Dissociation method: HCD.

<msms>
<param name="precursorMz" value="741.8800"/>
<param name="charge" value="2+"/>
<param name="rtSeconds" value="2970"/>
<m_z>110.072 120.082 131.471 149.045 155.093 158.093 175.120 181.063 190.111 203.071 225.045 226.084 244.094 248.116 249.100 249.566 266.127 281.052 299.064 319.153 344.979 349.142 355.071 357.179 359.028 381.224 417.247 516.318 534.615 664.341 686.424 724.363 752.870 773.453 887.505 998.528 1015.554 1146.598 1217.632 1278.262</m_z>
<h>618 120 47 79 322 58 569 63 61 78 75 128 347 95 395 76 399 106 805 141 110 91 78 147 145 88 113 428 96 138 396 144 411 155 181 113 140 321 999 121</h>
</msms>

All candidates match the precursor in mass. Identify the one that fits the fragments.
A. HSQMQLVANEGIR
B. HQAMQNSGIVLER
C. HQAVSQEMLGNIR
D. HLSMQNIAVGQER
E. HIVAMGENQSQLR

B, i.e. HQAMQNSGIVLER. For the b and y ions, the match counts are 1 for A, 10 for B, 4 for C, 1 for D and 1 for E.

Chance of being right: 99%
Fragment matches: y1 175.120; y3 417.247; y4 516.318; y6 686.424; y7 773.453; y8 887.505; y9 1015.554; y10 1146.598; y11 1217.632; b2 266.127; y1-NH3 158.093; y9-NH3 998.528; y12-H2O^2+ 664.341; b2-H2O 248.116; b2-NH3 249.100; b3-H2O 319.153; immonium H 110.072